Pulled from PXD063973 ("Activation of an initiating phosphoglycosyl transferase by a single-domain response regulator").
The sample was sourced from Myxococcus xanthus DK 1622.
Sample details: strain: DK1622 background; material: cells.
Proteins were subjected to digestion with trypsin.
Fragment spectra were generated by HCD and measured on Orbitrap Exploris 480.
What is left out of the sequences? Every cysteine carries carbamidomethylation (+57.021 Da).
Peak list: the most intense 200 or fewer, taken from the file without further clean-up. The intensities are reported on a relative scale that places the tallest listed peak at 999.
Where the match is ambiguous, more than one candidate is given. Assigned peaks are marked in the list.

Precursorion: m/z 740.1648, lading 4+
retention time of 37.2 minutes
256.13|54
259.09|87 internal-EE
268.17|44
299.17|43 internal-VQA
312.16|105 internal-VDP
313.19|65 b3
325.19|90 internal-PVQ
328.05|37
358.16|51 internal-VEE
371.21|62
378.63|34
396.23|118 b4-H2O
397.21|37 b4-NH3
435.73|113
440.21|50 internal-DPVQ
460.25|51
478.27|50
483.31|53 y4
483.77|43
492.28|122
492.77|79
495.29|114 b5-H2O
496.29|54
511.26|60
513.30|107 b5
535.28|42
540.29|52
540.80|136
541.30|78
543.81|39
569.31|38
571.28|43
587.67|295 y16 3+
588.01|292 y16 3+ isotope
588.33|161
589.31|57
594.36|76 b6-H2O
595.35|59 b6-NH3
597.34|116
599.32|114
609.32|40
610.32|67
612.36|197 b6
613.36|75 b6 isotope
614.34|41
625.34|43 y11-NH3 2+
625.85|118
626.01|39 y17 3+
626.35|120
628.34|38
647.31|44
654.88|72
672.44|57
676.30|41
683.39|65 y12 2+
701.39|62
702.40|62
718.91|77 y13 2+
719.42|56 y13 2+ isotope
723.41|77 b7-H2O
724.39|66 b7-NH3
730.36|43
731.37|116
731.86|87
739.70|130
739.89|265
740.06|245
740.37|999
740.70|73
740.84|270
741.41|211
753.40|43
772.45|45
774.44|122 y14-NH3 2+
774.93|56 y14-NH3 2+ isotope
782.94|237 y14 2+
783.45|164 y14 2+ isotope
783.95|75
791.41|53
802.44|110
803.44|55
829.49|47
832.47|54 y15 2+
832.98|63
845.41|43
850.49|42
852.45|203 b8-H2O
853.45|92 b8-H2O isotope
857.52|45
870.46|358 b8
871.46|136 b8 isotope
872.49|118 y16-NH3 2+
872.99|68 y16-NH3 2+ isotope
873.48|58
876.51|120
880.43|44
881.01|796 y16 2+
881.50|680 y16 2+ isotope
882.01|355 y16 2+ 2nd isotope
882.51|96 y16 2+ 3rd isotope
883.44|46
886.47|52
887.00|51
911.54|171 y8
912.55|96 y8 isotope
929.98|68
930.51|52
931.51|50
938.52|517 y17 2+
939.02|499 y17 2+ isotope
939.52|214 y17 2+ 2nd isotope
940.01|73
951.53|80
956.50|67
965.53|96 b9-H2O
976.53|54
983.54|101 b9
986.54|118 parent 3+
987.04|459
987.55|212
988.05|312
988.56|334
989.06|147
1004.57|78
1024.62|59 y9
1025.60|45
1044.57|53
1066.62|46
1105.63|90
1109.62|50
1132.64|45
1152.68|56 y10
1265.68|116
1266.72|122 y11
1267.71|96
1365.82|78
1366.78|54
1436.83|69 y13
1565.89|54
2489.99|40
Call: QAITVVEEIVDPVQAVNQISLVEAHKK
Estimated confidence: confident
Next best: none in contention
PTMs: none
Formula: C131H221N35O42
Monoisotopic mass: 2956.6233 Da
Error: +2.3 ppm
Backbone bonds with an ion: 16 of 26
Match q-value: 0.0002
Species: Myxococcus xanthus
Measured neutral mass: 2956.630 Da
Peptide ends: one end was not made by the enzyme
Residues whose order the peaks leave open: Q1-I3, T4-V5, S20-E23, A24-K27